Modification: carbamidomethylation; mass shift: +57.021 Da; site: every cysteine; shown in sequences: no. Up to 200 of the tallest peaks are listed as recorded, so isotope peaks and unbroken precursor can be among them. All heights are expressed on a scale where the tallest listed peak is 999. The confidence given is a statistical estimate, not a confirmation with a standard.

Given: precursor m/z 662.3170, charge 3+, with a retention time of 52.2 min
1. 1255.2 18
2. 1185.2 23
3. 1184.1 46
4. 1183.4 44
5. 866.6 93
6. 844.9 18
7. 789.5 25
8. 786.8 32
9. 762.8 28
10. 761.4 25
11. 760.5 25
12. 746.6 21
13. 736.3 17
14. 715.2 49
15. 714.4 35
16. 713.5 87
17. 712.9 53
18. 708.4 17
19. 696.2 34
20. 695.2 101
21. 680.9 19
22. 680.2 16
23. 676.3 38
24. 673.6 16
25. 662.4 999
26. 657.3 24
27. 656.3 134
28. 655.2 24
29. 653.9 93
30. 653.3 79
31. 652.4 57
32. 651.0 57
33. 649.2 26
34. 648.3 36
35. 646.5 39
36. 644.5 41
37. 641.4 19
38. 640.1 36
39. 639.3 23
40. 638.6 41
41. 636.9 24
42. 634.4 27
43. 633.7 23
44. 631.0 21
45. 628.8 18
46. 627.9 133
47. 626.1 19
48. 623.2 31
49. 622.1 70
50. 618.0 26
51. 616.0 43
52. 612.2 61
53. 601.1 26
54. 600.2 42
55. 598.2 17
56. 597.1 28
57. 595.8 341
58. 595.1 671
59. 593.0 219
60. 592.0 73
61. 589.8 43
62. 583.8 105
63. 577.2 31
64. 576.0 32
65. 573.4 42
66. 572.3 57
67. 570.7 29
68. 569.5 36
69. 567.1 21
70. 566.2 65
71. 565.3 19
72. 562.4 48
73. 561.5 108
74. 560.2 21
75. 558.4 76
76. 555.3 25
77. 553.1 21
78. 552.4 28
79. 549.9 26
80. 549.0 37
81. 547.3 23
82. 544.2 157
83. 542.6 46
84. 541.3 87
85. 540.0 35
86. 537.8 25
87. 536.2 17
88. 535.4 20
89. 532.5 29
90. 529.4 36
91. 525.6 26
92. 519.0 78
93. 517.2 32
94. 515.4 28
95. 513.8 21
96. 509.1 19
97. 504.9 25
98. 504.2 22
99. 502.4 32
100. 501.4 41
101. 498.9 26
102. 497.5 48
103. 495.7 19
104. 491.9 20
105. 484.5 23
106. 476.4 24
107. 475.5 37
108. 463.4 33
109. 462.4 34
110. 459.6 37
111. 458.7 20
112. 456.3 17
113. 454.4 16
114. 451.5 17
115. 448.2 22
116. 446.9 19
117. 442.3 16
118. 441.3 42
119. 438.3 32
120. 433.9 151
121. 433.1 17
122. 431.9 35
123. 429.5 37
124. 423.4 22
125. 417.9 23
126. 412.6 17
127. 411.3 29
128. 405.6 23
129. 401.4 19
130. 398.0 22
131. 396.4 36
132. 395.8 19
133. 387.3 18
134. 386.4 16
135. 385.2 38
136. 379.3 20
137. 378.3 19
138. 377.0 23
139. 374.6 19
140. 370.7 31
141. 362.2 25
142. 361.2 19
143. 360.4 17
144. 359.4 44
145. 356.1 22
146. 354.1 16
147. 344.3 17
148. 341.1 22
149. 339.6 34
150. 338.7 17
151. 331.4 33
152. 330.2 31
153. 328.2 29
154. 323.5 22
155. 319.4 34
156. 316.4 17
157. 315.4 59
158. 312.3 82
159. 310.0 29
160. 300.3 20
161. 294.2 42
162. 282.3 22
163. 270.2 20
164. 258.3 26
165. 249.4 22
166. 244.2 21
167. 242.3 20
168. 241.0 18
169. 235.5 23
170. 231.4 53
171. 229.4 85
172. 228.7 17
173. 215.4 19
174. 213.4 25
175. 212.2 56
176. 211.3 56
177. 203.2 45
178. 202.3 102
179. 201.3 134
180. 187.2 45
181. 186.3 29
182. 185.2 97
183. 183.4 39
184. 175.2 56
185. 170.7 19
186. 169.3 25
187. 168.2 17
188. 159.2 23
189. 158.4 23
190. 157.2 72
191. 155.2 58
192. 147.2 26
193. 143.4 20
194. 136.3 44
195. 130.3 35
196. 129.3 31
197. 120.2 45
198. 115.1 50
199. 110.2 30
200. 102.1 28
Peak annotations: 110.2: Imm-H, 157.2: y1-H2O, 175.2: y1, 356.1: b4, 544.2: y5-NH3 or y9++, 560.2: b6, 561.5: y5, 562.4: y5 isotope, 595.1: y17+++, 627.9: y11++, 656.3: precursor-H2O+++, 676.3: y6, 789.5: y7
Call: SNPGGFGIAPHCLDEGTVR via the M+1 peak
Est. probability: 80%
Not ruled out: SN[Deamidated]PGGFGIAPHCLDEGTVR [5%]; anything else [15%]
Protein's organism: Mus musculus

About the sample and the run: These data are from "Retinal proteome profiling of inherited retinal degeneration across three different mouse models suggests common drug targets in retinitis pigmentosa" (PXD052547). This one is from Mus musculus. The sample: material: retina; genotype: RhoP23H/WT heterozygous; health: retinitis pigmentosa model (autosomal dominant). Enzymatic digestion was performed using trypsin. These are HCD spectra acquired on Orbitrap Fusion Lumos. The fragment scans are low resolution (about ±0.5 m/z).